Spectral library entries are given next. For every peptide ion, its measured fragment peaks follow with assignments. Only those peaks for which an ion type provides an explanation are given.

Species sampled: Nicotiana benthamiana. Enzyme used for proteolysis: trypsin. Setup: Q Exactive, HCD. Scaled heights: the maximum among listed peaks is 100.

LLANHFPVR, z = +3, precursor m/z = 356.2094
- 157.133 <11> <int(LA-CO)>
- 158.092 <8> <y1-NH3+>
- 169.133 <4> <int(PV-CO)>
- 175.119 <53> <y1+>
- 185.128 <10> <int(LA)>
- 186.087 <4> <int(AN)>
- 197.128 <6> <int(PV)>
- 199.180 <40> <a2+>
- 227.175 <6> <b2+>
- 252.109 <11> <int(NH)>
- 257.138 <8> <int(HF-CO)>
- 274.186 <5> <y2+>
- 285.133 <11> <int(HF)>
- 323.146 <21> <int(ANH)>
- 328.187 <43> <y5++>
- 353.230 <4> <y3-H2O+>
- 354.212 <9> <y3-NH3+>
- 371.239 <100> <y3+>
- 376.694 <9> <y6-NH3++>
- 385.209 <15> <y6++>
- 399.176 <4> <int(NHF)>
- 412.213 <24> <y7-NH3++>
- 420.726 <20> <y7++>
- 436.229 <6> <int(LANH)>
- 468.755 <7> <y8-NH3++>
- 470.212 <4> <int(ANHF)>
- 477.269 <18> <y8++>
- 501.279 <5> <y4-NH3+>
- 518.308 <86> <y4+>
- 655.366 <29> <y5+>
- 752.383 <4> <y6-NH3+>
- 769.409 <18> <y6+>
- 823.424 <3> <y7-NH3+>
- 840.447 <5> <y7+>
Probability: 0.99

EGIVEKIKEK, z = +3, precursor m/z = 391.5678
- 169.060 <20> <b2-H2O+>
- 171.112 <9> <int(GI)>
- 185.164 <14> <int(IV-CO)>
- 187.071 <4> <b2+>
- 201.123 <31> <int(VE-CO)>
- 213.159 <5> <int(IV)>
- 229.118 <19> <int(VE)>
- 242.186 <8> <int(KI)>
- 258.144 <21> <y2-H2O+>
- 276.155 <22> <y2+>
- 282.145 <9> <b3-H2O+>
- 314.213 <4> <y5-H2O++>
- 314.705 <9> <y5-NH3++>
- 323.218 <24> <y5++>
- 329.546 <5> <y8+++>
- 348.553 <3> <y9+++>
- 371.227 <15> <a4+>
- 378.734 <74> <y6-H2O++>
- 381.212 <7> <b4-H2O+>
- 385.564 <39> <precursor-H2O+++>
- 387.739 <37> <y6++>
- 399.222 <4> <b4+>
- 404.250 <28> <y3+>
- 428.268 <21> <y7-H2O++>
- 428.762 <10> <y7-NH3++>
- 437.273 <100> <y7++>
- 470.297 <7> <int(IVEK)>
- 493.816 <9> <y8++>
- 499.324 <14> <y4-H2O+>
- 513.797 <6> <b9++>
- 514.298 <6> <b9++ M+1>
- 517.334 <51> <y4+>
- 522.328 <15> <y9++>
- 627.419 <7> <y5-H2O+>
- 645.429 <50> <y5+>
- 756.460 <11> <y6-H2O+>
- 774.470 <41> <y6+>
- 873.538 <12> <y7+>
Probability: 0.99

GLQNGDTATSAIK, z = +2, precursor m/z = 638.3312
- 171.113 <35> <b2+>
- 215.114 <3> <int(QN-CO)>
- 217.081 <2> <int(DT)>
- 242.149 <6> <int(LQ)>
- 243.108 <11> <int(QN)>
- 260.197 <13> <y2+>
- 299.171 <17> <b3+>
- 331.233 <11> <y3+>
- 396.189 <3> <b4-NH3+>
- 413.214 <3> <b4+>
- 418.265 <19> <y4+>
- 519.313 <30> <y5+>
- 544.272 <46> <y11-H2O++>
- 553.279 <4> <y11++>
- 568.237 <4> <b6-NH3+>
- 590.351 <29> <y6+>
- 629.328 <5> <precursor-H2O++>
- 629.826 <5> <precursor-H2O++ M+1>
- 673.387 <4> <y7-H2O+>
- 691.397 <43> <y7+>
- 788.420 <2> <y8-H2O+>
- 806.425 <22> <y8+>
- 845.442 <7> <y9-H2O+>
- 863.446 <68> <y9+>
- 959.476 <7> <y10-H2O+>
- 960.464 <20> <y10-NH3+>
- 977.488 <100> <y10+>
- 1087.534 <4> <y11-H2O+>
- 1088.522 <34> <y11-NH3+>
- 1105.549 <11> <y11+>
Probability: 0.99

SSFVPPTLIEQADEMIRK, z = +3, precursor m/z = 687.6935
- 157.060 <3> <b2-H2O+>
- 175.071 <3> <b2+>
- 200.139 <5> <y3-NH3++>
- 296.161 <2> <int(PPT)>
- 304.129 <28> <b3-H2O+>
- 322.139 <17> <b3+>
- 393.212 <3> <a4+>
- 409.243 <4> <int(PPTL)>
- 421.209 <2> <b4+>
- 487.237 <2> <y8-NH3++>
- 522.328 <5> <int(PPTLI)>
- 547.339 <2> <y4+>
- 651.374 <4> <int(PPTLIE)>
- 676.389 <6> <y5+>
- 772.409 <12> <y13++>
- 791.409 <4> <y6+>
- 811.933 <4> <y14-H2O++>
- 812.430 <6> <y14-NH3++>
- 820.935 <100> <y14++>
- 845.427 <3> <y7-NH3+>
- 862.444 <5> <y7+>
- 870.462 <4> <y15++>
- 990.498 <5> <y8+>
- 1119.545 <9> <y9+>
- 1232.632 <5> <y10+>
- 1345.716 <3> <y11+>
- 1543.798 <5> <y13+>
Probability: 0.99

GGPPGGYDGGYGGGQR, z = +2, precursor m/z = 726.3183
- 175.119 <9> <y1+>
- 212.103 <9> <b3+>
- 309.157 <3> <b4+>
- 417.223 <2> <y4+>
- 474.241 <5> <y5+>
- 587.247 <5> <int(PPGGYD)>
- 612.263 <2> <y13-NH3++>
- 620.771 <17> <y13++>
- 669.296 <100> <y14++>
- 717.813 <3> <precursor-NH3++>
- 751.349 <21> <y8+>
- 866.378 <14> <y9+>
- 1029.440 <4> <y10+>
- 1086.466 <10> <y11+>
- 1143.472 <20> <y12+>
- 1240.532 <60> <y13+>
Probability: 0.99

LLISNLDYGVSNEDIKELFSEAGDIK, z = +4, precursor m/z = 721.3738
- 199.180 <96> <a2+>
- 227.174 <82> <b2+>
- 260.196 <71> <y2+>
- 430.192 <27> <int(SNLD)>
- 432.244 <26> <y4+>
- 446.151 <27> <int(SNED)>
- 485.276 <33> <y5-H2O+>
- 503.282 <43> <y5+>
- 541.333 <26> <b5+>
- 614.314 <57> <y6-H2O+>
- 632.328 <34> <y6+>
- 675.364 <23> <y12++>
- 719.355 <83> <y7+>
- 769.441 <42> <b7+>
- 797.404 <20> <y14++>
- 854.426 <32> <y15++>
- 866.417 <62> <y8+>
- 889.431 <22> <y16-NH3++>
- 897.936 <100> <y16++>
- 947.468 <24> <y17++>
- 972.488 <28> <b9-NH3+>
- 975.984 <64> <y18++>
- 979.511 <25> <y9+>
- 989.526 <23> <b9+>
- 1057.521 <32> <y19++>
- 1108.545 <49> <y10+>
- 1236.628 <28> <y11+>
Probability: 0.99